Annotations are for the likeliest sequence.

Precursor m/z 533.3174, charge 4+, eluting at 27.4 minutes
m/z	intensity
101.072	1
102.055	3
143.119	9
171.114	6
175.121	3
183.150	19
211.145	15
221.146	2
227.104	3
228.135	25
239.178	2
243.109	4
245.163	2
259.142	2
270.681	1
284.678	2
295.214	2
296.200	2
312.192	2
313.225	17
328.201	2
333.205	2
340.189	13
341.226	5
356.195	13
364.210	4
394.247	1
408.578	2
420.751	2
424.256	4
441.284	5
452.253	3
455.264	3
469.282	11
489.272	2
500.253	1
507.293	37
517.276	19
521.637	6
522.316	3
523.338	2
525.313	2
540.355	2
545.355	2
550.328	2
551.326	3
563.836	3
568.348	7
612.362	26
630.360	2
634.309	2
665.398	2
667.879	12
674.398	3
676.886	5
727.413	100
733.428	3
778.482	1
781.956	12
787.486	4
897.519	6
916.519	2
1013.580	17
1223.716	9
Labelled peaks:
- y1, 175.12
- y4, 545.36
- y5, 674.40
- y6, 787.49
- y6^2, 394.25
- y7, 916.52
- y8, 1013.58
- y8^2, 507.29
- y9^2, 563.84
- y10, 1223.72
- y10^2, 612.36
- y10^3, 408.58
- y11^2, 676.89
- y12^2, 733.43
- y13^2, 781.96
- y13^3, 521.64
- b2, 171.11
- b3, 228.14
- b4, 356.20
- b5, 469.28
- b6, 568.35
- b7, 665.40
- b8, 778.48
- y11-H2O^2, 667.88
- b5-NH3, 452.25
- b6-NH3, 551.33
- a2, 143.12
- a4, 328.20
- a5, 441.28
- a6, 540.36
- int(PL-CO), 183.15
- int(PL), 211.15
- int(EP), 227.10
- int(GGQ), 243.11
- int(PLE), 340.19
- int(PLEPL), 550.33
- imm. Q, 101.07
- imm. E, 102.06
Best candidate: LGGQIVPLEPLPELEKNKR (confidence 0.99)
Mods: none
Molecular formula: C96H164N26O28
Theoretical neutral mass: 2129.2208 Da
Precursor mass error: +9.2 ppm
Backbone bonds with an ion: 15 of 18
Protein: UvrABC system protein A (C3Y92_07605, A0A4P6HMB8)
Position in protein: 182-200
Precursor neutral mass: 2129.240 Da

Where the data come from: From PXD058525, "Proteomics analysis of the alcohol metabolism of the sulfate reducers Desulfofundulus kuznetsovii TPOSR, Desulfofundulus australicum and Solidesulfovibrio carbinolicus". Sample conditions: material: cells; genotype: wild type; treatment: electron donor: ethanol; dose: 20 mM; medium: sulfate basal medium with cobalt and vitamin B12; time: mid-exponential phase. The peptides come from proteins digested with trypsin. Fragment spectra were generated by HCD and measured on Orbitrap Exploris 480.